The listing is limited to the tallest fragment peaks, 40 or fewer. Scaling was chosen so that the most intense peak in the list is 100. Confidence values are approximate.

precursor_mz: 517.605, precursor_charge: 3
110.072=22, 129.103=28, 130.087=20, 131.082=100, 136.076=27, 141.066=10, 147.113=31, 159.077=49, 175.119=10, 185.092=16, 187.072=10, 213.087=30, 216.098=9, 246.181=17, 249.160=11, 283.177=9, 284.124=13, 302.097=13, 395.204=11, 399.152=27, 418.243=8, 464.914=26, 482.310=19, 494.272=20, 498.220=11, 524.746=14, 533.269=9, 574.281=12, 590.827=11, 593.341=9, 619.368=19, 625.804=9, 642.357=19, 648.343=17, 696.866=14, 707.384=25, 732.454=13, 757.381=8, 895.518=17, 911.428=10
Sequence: SAPDADVYLHHVVK
Conf.: near certain, 99%
Alternative assignments: none
Chemical formula: C70H107N19O21
Calculated monoisotopic mass: 1549.7889 Da
Species: Paracoccus denitrificans
Order taken from the database: S1-A2, A5-V7, H11-V12
Matched peaks: y1 147.113, y2 246.181, y4 482.310, y5 619.368, y6 732.454, y7 895.518, y10++ 590.827, y11++ 648.343, y12++ 696.866, y12+++ 464.914, b2 159.077, y1-H2O 129.103, y1-NH3 130.087, b2-H2O 141.066, a2 131.082, internal PD-CO 185.092, internal DA 187.072, internal PD 213.087, internal APD 284.124, internal DAD 302.097, internal PDAD 399.152, internal PDADV 498.220, H immonium 110.072, Y immonium 136.076
Probable co-eluting peptide: GGTLNVVGYR (2+, m/z 518.28): y1 175.119, b3 216.098, y3 395.204, y4 494.272, y5 593.341, y6 707.384

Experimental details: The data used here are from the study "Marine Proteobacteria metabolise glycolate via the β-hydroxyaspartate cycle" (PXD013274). Organism(s): Paracoccus denitrificans PD1222. Sample conditions: strain: PD1222; material: cells; time: mid-exponential phase; extract: SDS lysate, tryptic peptides (SP3). Digested with trypsin. Recorded on Q Exactive.